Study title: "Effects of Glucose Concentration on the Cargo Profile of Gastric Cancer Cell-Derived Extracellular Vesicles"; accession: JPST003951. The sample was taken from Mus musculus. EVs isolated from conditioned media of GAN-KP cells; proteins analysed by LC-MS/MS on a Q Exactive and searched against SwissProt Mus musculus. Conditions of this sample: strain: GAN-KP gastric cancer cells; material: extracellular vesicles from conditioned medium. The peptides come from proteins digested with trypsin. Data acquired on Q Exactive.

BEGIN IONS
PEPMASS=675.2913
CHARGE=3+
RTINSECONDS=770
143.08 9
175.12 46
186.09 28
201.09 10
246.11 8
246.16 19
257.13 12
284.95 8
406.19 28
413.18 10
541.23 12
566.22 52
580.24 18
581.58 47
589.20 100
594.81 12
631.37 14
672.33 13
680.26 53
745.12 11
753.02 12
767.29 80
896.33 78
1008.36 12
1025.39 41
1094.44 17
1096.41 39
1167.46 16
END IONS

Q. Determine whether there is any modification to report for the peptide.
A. Yes, as follows: carbamidomethylation on C16 and carbamidomethylation on C17.

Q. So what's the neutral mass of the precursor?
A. 2022.852 Da, from (m/z − 1.00728) × 3.

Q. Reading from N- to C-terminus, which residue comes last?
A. Arginine, written R.

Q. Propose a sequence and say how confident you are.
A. SGTGQQLGQAAEESNC(+57.02)C(+57.02)AR
Chance of being right: 99%
Close rivals: none

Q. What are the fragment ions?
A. 143.08 int AA; 175.12 y1; 186.09 int GQ; 201.09 int AE; 246.11 b3; 246.16 y2; 257.13 int QQ; 406.19 y3; 413.18 b5-H2O; 541.23 b6-H2O; 566.22 y4; 672.33 b7; 680.26 y5; 767.29 y6; 896.33 y7; 1008.36 y8-NH3; 1025.39 y8; 1096.41 y9; 1167.46 y10

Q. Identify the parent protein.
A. Phospholipid scramblase 3 (Plscr3, Q9JIZ9), residues 111 to 129.

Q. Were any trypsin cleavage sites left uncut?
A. There are none.

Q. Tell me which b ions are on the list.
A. b3 and b7.